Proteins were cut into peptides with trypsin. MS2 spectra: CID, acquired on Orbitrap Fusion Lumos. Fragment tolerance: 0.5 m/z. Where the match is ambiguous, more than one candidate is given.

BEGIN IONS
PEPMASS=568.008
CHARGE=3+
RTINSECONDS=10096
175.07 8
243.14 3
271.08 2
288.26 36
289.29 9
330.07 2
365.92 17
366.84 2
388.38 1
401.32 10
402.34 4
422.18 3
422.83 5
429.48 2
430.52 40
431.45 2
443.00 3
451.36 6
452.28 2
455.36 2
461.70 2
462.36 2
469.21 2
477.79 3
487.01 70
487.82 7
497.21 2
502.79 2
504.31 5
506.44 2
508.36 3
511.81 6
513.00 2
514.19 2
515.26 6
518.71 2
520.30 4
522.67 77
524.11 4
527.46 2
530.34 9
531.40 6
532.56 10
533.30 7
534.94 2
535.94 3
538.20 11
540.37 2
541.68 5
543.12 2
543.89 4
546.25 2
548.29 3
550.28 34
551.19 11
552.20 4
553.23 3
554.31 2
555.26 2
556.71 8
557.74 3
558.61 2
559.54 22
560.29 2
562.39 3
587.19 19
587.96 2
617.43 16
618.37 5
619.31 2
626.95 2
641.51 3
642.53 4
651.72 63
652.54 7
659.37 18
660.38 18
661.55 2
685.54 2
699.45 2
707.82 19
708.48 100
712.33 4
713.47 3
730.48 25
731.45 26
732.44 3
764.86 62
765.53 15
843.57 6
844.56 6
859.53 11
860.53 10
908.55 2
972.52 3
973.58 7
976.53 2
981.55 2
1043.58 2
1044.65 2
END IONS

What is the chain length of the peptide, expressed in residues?
The peptide has 13 residues.

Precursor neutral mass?
Using (m/z − 1.00728) × 3, the mass is 1701.002 Da.

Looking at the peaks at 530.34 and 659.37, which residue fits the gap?
The gap amounts to 129.03; the matching residue is glutamate (E) at residue mass 129.04.

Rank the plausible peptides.
[+304.2071]-AGALLELAEELLR (prob. 0.99)

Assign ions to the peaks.
175.07 is y1; 288.26 is y2; 401.32 is y3; 530.34 is y4; 659.37 is y5; 365.92 is y6(2+); 843.57 is y7; 972.52 is y8; 504.31 is b3; 617.43 is b4; 859.53 is b6; 430.52 is b6(2+); 522.67 is b8(2+); 587.19 is b9(2+); 651.72 is b10(2+); 707.82 is b11(2+); 764.86 is b12(2+); 487.01 is b7(2+) or y8(2+); 730.48 is y6 or b5; 618.37 is b4 M+1

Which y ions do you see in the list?
y1, y2, y3, y4, y5, y6, y7 and y8.

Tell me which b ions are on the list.
b3, b4, b6, b8, b9, b10, b11 and b12.

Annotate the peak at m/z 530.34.
The ion y4 accounts for m/z 530.34: the last 4 residues (ELLR), charge 1+.

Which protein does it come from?
T-complex protein 1 subunit theta (CCT8, P50990), residues 108 to 120.